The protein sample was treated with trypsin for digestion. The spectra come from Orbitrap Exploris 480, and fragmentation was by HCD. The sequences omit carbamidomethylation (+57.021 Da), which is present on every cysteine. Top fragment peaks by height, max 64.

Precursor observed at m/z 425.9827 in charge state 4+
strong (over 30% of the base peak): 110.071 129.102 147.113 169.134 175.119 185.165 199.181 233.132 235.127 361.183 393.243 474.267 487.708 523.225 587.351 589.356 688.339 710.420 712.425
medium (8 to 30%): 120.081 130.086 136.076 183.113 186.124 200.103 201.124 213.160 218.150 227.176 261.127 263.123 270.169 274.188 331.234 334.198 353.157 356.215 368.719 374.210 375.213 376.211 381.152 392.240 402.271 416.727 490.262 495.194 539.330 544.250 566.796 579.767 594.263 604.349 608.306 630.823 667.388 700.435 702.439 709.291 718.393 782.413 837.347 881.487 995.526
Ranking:
1) VLIDGAHNVDGAHALAK (prob. 0.99)
Modifications: none
Mass error: +0.7 ppm
Matched intensity: 34%
Bonds covered: 13 of 16
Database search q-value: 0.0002
Residues the ladder does not order: V1-L2, G5-A6, G11-A12
Fragment matches: y1 at 147.113, y2 at 218.150, y3 at 331.234, y4 at 402.271, y5 at 539.330, y5 2+ at 270.169, y7 at 667.388, y7 2+ at 334.198, y8 at 782.413, y9 at 881.487, y10 at 995.526, y11 2+ at 566.796, y13 2+ at 630.823, y14 2+ at 688.339, b2 at 213.160, y1-H2O at 129.102, y1-NH3 at 130.086, y2-NH3 at 201.124, a2 at 185.165, internal-DGAH at 381.152, immonium H at 110.071